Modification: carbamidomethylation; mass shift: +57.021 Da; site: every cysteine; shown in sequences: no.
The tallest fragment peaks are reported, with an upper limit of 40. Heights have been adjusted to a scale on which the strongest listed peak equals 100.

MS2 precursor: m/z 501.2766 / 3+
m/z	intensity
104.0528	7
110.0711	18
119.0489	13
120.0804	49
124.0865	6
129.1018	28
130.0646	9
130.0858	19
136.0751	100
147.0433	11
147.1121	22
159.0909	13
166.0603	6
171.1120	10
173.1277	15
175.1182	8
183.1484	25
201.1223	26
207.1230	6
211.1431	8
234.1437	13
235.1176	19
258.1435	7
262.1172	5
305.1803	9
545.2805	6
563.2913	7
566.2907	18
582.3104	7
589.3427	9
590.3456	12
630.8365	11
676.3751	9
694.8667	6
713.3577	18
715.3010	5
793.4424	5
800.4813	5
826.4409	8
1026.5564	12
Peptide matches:
- IGAPHSLIFGGFASK 99%
Chemical formula: C71H108N18O18 | Error: -0.6 ppm | Intensity explained: 58% | Bonds covered: 12 of 14 | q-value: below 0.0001 | From protein: Acyl-CoA synthetase short-chain family member 3, mitochondrial (ACSS3, A0A671XAX6) | Position in protein: 199-213 | Species: Sparus aurata | Neutral mass: 1500.808 Da
Peak annotations:
104.0528	7	unassigned
110.0711	18	immonium H
119.0489	13	unassigned
120.0804	49	immonium F
124.0865	6	unassigned
129.1018	28	y1-H2O+
130.0646	9	unassigned
130.0858	19	y1-NH3+
136.0751	100	unassigned
147.0433	11	unassigned
147.1121	22	y1+
159.0909	13	unassigned
166.0603	6	unassigned
171.1120	10	b2+
173.1277	15	internal-SL-CO
175.1182	8	unassigned
183.1484	25	unassigned
201.1223	26	internal-SL
207.1230	6	internal-PH-CO
211.1431	8	unassigned
234.1437	13	y2+
235.1176	19	internal-PH
258.1435	7	unassigned
262.1172	5	internal-FGG
305.1803	9	y3+
545.2805	6	b6-H2O+
563.2913	7	b6+
566.2907	18	y6+
582.3104	7	y11++
589.3427	9	unassigned
590.3456	12	unassigned
630.8365	11	y12++
676.3751	9	b7+
694.8667	6	y14++
713.3577	18	y7+
715.3010	5	unassigned
793.4424	5	unassigned
800.4813	5	unassigned
826.4409	8	y8+
1026.5564	12	y10+

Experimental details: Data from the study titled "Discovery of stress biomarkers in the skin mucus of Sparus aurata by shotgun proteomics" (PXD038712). The specimen is from Sparus aurata. Experimental condition: material: skin mucus; treatment: hypoxia. Enzyme used for proteolysis: trypsin. Instrument: Q Exactive.